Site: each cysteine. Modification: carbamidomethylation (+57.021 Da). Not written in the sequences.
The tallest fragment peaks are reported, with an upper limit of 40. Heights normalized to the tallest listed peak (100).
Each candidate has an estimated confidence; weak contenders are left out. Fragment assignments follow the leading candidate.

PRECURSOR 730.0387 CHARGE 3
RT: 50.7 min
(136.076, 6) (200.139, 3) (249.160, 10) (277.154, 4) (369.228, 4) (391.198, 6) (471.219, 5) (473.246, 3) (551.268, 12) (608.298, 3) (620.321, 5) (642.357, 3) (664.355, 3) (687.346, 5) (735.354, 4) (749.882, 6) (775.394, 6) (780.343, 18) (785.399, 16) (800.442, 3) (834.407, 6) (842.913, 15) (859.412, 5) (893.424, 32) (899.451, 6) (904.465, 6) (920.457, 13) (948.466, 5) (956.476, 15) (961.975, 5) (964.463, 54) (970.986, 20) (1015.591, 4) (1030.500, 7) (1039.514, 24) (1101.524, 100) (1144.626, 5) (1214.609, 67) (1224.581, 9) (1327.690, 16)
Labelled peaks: {"473.246": "y4", "780.343": "y6 +CF", "893.424": "y7 +L", "964.463": "y8 +A", "1101.524": "y9 +H", "551.268": "y9(2+)", "1214.609": "y10 +I", "1327.690": "y11 +I", "664.355": "y11(2+)", "749.882": "y13(2+) +GN", "785.399": "y14(2+) +A", "842.913": "y15(2+) +D", "899.451": "y16(2+) +L", "956.476": "y17(2+) +N", "277.154": "b2 +LY", "391.198": "b3 +N", "834.407": "y15-17(2+)", "249.160": "a2", "136.076": "immonium Y"}
Candidate sequences:
* LYNLDAGNIIHALCFSPNR | very high, 99%
Modified residues: only the fixed ones | Chemical formula: C97H150N28O28S | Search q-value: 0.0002 | From protein: Guanine nucleotide-binding protein subunit beta-like protein (PPAR00522_LOCUS1000, A0A7S0UK89) | Residues: 229-247 | Neutral mass: 2187.094 Da | Stretches of unproven order: L1-Y2, G7-N8, C14-F15, S16-R19

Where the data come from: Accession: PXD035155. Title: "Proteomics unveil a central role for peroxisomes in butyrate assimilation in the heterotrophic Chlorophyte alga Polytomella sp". Taxon: Polytomella sp. SAG 198.80. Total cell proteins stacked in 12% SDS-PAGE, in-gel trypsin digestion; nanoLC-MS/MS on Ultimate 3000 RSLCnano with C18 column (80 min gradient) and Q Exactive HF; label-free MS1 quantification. Sample details: strain: SAG 198.80; material: cells; medium: HBP medium with butyrate (1 gC/L); time: exponential growth phase. Peptides were generated by digestion with trypsin. The data come from Q Exactive HF.